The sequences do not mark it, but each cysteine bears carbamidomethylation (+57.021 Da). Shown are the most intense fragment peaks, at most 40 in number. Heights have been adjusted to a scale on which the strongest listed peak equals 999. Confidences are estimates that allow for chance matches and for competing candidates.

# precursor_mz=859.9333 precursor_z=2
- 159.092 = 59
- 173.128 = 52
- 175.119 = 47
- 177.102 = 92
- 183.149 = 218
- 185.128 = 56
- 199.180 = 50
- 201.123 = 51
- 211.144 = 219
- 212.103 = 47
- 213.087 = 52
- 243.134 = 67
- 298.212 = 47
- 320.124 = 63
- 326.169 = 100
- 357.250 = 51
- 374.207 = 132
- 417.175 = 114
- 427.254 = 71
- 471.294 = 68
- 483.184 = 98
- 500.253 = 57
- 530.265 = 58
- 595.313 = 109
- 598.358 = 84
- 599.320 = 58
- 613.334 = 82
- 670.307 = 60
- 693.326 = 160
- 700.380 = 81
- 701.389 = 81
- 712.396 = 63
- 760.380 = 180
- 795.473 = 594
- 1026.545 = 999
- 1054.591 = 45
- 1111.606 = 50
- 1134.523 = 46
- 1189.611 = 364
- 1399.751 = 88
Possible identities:
  GFDPIYPEVTENPLK, probability 99%
Mods: none
Calculated monoisotopic mass: 1717.8563 Da
Backbone bonds with an ion: 7 of 14
Protein: Ribonucleoside-diphosphate reductase subunit beta (nrdB, O67475)
Species: Aquifex aeolicus
Observed mass: 1717.852 Da
Peptide ends: one end was not made by the enzyme
Stretches of unproven order: G1-D3, P7-V9, T10-E11, P13-K15
What each peak is:
- 159.092 = 59 <none>
- 173.128 = 52 <VT-CO internal>
- 175.119 = 47 <none>
- 177.102 = 92 <a_2>
- 183.149 = 218 <PI-CO internal>
- 185.128 = 56 <none>
- 199.180 = 50 <none>
- 201.123 = 51 <VT internal>
- 211.144 = 219 <PI internal>
- 212.103 = 47 <NP internal>
- 213.087 = 52 <DP internal>
- 243.134 = 67 <none>
- 298.212 = 47 <none>
- 320.124 = 63 <b_3>
- 326.169 = 100 <none>
- 357.250 = 51 <y_3>
- 374.207 = 132 <PIY internal>
- 417.175 = 114 <b_4>
- 427.254 = 71 <none>
- 471.294 = 68 <y_4>
- 483.184 = 98 <none>
- 500.253 = 57 <none>
- 530.265 = 58 <b_5>
- 595.313 = 109 <y_10++>
- 598.358 = 84 <none>
- 599.320 = 58 <none>
- 613.334 = 82 <none>
- 670.307 = 60 <PEVTEN internal>
- 693.326 = 160 <b_6>
- 700.380 = 81 <y_12++>
- 701.389 = 81 <y_6>
- 712.396 = 63 <none>
- 760.380 = 180 <none>
- 795.473 = 594 <none>
- 1026.545 = 999 <y_9>
- 1054.591 = 45 <none>
- 1111.606 = 50 <none>
- 1134.523 = 46 <none>
- 1189.611 = 364 <y_10>
- 1399.751 = 88 <y_12>

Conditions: The analysed material came from Aquifex aeolicus. Recorded for this sample: strain: VF5; material: cells; medium: SME mineral medium with thiosulfate under H2/CO2; time: late exponential phase; extract: total protein extract (5% SDS), S-Trap digestion. Protein cleavage by trypsin. Instrument used: Q Exactive. Fragmentation used: HCD.